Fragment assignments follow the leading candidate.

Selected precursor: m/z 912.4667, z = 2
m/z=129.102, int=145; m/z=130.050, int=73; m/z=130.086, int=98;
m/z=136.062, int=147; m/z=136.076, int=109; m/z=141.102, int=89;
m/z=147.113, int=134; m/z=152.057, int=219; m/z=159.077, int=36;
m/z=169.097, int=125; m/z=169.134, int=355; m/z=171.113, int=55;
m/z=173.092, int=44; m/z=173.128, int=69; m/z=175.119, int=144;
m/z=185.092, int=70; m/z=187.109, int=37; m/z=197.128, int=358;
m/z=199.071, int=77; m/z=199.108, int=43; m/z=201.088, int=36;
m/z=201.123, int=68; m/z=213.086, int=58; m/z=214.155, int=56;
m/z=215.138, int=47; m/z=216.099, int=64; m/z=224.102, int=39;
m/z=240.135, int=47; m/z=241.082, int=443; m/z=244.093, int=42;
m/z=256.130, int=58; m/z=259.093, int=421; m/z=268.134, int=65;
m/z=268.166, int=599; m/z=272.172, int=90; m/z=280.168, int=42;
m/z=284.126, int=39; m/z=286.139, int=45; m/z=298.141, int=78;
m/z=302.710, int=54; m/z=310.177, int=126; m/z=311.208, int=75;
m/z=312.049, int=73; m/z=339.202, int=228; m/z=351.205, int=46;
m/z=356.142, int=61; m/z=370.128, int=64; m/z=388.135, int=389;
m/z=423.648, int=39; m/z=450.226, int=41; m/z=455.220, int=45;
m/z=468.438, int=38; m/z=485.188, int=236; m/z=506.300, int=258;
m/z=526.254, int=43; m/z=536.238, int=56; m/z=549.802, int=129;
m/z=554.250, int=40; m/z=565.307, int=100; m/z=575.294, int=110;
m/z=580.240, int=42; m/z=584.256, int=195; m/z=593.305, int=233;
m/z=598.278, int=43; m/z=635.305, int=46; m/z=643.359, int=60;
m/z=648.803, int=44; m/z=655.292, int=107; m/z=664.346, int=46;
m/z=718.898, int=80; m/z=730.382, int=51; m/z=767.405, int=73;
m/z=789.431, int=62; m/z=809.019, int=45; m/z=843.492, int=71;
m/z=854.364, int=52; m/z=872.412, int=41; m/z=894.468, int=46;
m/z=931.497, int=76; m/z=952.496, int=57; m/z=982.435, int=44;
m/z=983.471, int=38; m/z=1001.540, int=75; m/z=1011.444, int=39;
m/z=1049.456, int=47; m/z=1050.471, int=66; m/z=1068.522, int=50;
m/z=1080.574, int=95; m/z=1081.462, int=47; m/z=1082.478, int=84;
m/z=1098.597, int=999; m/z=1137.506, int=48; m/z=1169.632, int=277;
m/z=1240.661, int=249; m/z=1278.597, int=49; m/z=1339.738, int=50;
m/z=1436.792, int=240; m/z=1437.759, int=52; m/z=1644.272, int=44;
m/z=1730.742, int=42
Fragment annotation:
147.113  y1 +K
310.177  y2 +Y
506.300  y4 +PV
643.359  y5 +H
730.382  y6 +S
1001.540  y9 +GTI
1098.597  y10 +P
549.802  y10++
1169.632  y11 +A
1240.661  y12 +A
1339.738  y13 +V
1436.792  y14 +P
718.898  y14++
130.050  b1 +[Acetyl]-S
259.093  b2 +E
388.135  b3 +E
485.188  b4 +P
584.256  b5 +V
655.292  b6 +A
129.102  y1-H2O
130.086  y1-NH3
1080.574  y10-H2O
241.082  b2-H2O
370.128  b3-H2O
141.102  int AP-CO
159.077  int GT
169.097  int AP
169.134  int PV-CO
171.113  int VA
173.128  int IS-CO
197.128  int PV
201.123  int IS
215.138  int TI
240.135  int AAP
256.130  int PGT
268.166  int PVA
339.202  int PVAA
356.142  int EEP
593.305  int PGTISH
136.076  imm Y
Best candidate: [Acetyl]-SEEPVAAPGTISHPVYK - very strong
Mods: acetylation on the N-terminus; Chemical formula: C82H126N20O27; Organism: Caenorhabditis elegans; Order not fixed by the main ion series: G9-I11, P14-V15

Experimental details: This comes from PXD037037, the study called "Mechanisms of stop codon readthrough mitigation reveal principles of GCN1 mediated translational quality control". Species listed for the study: Caenorhabditis elegans and Homo sapiens. The protein sample was treated with trypsin for digestion. For these measurements the instrument was Q Exactive HF and fragmentation was done by HCD.